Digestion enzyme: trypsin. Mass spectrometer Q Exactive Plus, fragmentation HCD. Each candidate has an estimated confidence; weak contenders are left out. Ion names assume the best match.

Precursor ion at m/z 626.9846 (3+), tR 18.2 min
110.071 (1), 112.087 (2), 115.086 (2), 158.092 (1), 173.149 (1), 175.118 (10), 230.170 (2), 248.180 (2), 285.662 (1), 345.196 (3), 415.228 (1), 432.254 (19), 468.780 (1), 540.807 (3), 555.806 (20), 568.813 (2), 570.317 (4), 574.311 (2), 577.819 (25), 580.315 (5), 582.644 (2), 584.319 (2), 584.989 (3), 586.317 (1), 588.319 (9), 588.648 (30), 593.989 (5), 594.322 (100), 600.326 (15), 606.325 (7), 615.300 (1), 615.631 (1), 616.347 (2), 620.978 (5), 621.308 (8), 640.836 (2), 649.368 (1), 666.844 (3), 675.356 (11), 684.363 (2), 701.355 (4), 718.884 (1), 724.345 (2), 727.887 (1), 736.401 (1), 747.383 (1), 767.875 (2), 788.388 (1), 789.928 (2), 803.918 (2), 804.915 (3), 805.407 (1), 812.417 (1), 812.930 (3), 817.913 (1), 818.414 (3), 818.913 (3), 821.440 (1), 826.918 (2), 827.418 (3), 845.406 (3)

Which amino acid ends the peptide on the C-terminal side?
Residue: arginine (R).

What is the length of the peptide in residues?
It has 15 residues.

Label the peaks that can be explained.
175.118  y1
432.254  y4
701.355  y7
788.388  y8
845.406  y9
606.325  y12(2+)
345.196  b1
724.345  b11(2+)
158.092  y1-17
415.228  y4-17
640.836  y13-98(2+)
570.317  b3-98
285.662  b3-98(2+)
468.780  b6-98(2+)
540.807  b8-98(2+)
675.356  b11-98(2+)
747.383  b13-98(2+)
803.918  b14-98(2+)
594.322  precursor-98(3+)
620.978  precursor-18(3+)
621.308  precursor-17(3+)
112.087  immonium R-17
230.170  tag ion

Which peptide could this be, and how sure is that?
(+229.16)-DRS(+79.97)PLRGSPGDSGLR
Confidence: 99%

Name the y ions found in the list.
y1, y4, y7, y8, y9 and y12.

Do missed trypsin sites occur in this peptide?
2, located after R2 and R6.

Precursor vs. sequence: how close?
Theoretical m/z 626.9843; mass error +0.4 ppm.

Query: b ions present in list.
b1 and b11.